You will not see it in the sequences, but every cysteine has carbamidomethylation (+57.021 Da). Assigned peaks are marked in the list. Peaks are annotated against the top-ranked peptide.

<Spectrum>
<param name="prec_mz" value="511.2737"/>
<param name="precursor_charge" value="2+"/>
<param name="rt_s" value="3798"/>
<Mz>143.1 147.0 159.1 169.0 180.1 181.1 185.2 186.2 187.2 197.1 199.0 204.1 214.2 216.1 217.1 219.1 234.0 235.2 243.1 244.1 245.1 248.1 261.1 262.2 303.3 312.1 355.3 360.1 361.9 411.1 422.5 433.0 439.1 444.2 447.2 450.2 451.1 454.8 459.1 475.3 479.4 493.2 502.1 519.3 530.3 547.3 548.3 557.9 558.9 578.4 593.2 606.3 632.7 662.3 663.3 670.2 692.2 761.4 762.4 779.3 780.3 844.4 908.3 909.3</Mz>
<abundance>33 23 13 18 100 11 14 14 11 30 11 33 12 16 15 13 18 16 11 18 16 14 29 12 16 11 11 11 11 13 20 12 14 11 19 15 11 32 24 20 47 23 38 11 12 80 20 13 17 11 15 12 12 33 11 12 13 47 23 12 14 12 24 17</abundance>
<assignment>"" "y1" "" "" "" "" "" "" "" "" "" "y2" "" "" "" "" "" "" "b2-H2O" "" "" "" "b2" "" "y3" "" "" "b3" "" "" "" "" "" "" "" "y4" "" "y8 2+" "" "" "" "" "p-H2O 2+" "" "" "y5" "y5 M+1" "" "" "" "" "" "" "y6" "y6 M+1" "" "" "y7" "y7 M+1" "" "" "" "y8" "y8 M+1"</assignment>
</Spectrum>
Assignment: IM[Oxidation]VDPFVGK 99%
PTMs: oxidation on M2; Elemental formula: C47H76N10O13S; Mass error: +1.4 ppm; Matched intensity: 36%; Bond coverage: 8 of 8; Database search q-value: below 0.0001; Protein match: Elongation factor G (fusA, D6GR12); Location: 314-322; Organism: Filifactor alocis; Measured neutral mass: 1020.533 Da; Order not fixed by the main ion series: none

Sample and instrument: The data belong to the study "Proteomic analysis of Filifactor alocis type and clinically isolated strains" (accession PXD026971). Sample species: Filifactor alocis. The peptides come from proteins digested with trypsin. Fragmentation: HCD; instrument: Orbitrap Fusion. Expect fragment mass errors of up to 0.5 m/z.